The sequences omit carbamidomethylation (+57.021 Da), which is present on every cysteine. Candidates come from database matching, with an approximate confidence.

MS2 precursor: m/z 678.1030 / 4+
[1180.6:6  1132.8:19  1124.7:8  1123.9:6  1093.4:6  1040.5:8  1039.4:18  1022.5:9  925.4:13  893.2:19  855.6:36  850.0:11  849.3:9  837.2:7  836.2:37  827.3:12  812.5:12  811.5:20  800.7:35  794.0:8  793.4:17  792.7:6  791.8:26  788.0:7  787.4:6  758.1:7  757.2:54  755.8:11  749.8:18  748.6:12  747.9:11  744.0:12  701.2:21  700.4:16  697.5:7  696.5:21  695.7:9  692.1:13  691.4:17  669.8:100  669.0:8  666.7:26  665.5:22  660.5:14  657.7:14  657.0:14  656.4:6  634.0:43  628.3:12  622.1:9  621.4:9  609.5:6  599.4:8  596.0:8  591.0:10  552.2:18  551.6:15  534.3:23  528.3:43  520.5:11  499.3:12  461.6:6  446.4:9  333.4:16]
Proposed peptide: KITTKEEIAQVASISANNDSYIGEK, near certain
PTMs: none
Elemental formula: C116H193N31O43
Calculated mass: 2708.3869 Da
Precursor mass error: -1.5 ppm
Intensity explained: 46%
Backbone bonds with an ion: 12 of 24
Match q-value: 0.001
Protein match: Chaperonin GroEL (groEL, P0C923)
Residues: 136-160
Species: Borreliella burgdorferi
Neutral mass: 2708.383 Da
Fragment ions:
[1180.6:6(?)  1132.8:19(b(21)(2+))  1124.7:8(?)  1123.9:6(b(21)-H2O(2+))  1093.4:6(?)  1040.5:8(?)  1039.4:18(?)  1022.5:9(y(9)-NH3)  925.4:13(y(8))  893.2:19(b(17)(2+))  855.6:36(?)  850.0:11(?)  849.3:9(?)  837.2:7(?)  836.2:37(b(16)(2+))  827.3:12(b(16)-H2O(2+))  812.5:12(y(7) isotope)  811.5:20(y(7))  800.7:35(b(15)(2+))  794.0:8(?)  793.4:17(b(22)(3+) or y(7)-H2O)  792.7:6(?)  791.8:26(b(15)-H2O(2+))  788.0:7(?)  787.4:6(?)  758.1:7(?)  757.2:54(b(14)(2+))  755.8:11(b(21)(3+))  749.8:18(?)  748.6:12(?)  747.9:11(?)  744.0:12(?)  701.2:21(?)  700.4:16(b(13)(2+))  697.5:7(y(6) isotope)  696.5:21(y(6))  695.7:9(?)  692.1:13(?)  691.4:17(?)  669.8:100(?)  669.0:8(?)  666.7:26(?)  665.5:22(?)  660.5:14(?)  657.7:14(?)  657.0:14(b(12)(2+))  656.4:6(?)  634.0:43(b(18)(3+))  628.3:12(?)  622.1:9(?)  621.4:9(b(11)(2+))  609.5:6(y(5))  599.4:8(y(11)(2+))  596.0:8(b(17)(3+))  591.0:10(?)  552.2:18(?)  551.6:15(?)  534.3:23(b(15)(3+))  528.3:43(?)  520.5:11(y(9)(2+))  499.3:12(?)  461.6:6(?)  446.4:9(y(4))  333.4:16(y(3))]

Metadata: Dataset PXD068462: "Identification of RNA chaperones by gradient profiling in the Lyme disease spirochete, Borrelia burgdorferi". Source species: Borreliella burgdorferi. The sample: run type: fraction series; strain: B31-5A4; material: cell lysate; medium: BSK-II medium; extract: glycerol gradient 10-40% fraction; fraction: fraction 5. Enzyme used for proteolysis: trypsin. Tandem mass spectra were obtained on LTQ Orbitrap Velos by means of CID fragmentation. Fragment m/z values are accurate only to about 0.5.